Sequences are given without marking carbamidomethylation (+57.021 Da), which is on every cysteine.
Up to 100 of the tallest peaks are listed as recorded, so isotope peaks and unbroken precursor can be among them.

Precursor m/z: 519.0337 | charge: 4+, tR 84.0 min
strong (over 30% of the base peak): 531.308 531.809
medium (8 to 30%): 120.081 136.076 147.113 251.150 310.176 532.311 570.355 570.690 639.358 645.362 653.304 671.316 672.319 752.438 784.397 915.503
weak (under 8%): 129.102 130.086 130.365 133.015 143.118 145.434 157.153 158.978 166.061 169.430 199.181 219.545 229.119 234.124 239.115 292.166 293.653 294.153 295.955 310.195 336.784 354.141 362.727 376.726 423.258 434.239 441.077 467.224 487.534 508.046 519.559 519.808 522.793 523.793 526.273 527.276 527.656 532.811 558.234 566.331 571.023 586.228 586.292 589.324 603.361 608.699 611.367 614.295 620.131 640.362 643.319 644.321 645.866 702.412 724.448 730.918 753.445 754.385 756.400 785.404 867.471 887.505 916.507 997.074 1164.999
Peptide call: IHTDFGIIDPRSGQILYK
Reliability: confident
Lower-ranked matches: n/a
Error: +0.1 ppm | Bond coverage: 9 of 17 | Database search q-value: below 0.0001 | Protein: Protein 4.1 homolog isoform X1 (LOC113494423, A0A7E5VJS5) | Organism: Trichoplusia ni | Measured neutral mass: 2072.106 Da | Stretches of unproven order: I1-H2, T3-D4, I8-D9, P10-I15
Matched peaks:
120.081: Imm-F
129.102: y1-H2O
130.086: y1-NH3
136.076: Imm-Y
147.113: y1
229.119: ID internal
239.115: HT internal
251.150: b2
292.166: y2-H2O
310.176: y2
354.141: HTD internal
423.258: y3
467.224: b4
522.793: y9-NH3^2
526.273: PRSGQ internal
527.276: PRSGQ internal iso1
531.308: y9^2
531.809: y9^2 iso1
532.311: y9^2 iso2
532.811: y9^2 iso3
614.295: b5
639.358: PRSGQI internal
640.362: PRSGQI internal iso1
643.319: a6
644.321: a6 iso1
645.362: y11^2
645.866: y11^2 iso1
653.304: b6-H2O
671.316: b6
672.319: b6 iso1
756.400: a7
784.397: b7
785.404: b7 iso1

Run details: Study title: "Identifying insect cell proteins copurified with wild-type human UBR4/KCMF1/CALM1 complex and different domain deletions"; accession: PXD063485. The sample originates from Trichoplusia ni. Sample details: strain: High Five cells; material: purified recombinant human UBR4/KCMF1/CALM1 complex with copurified insect proteins; extract: HisTrap affinity and size-exclusion purification. Digestion enzyme: trypsin. Recorded with HCD fragmentation (instrument: Orbitrap Exploris 480).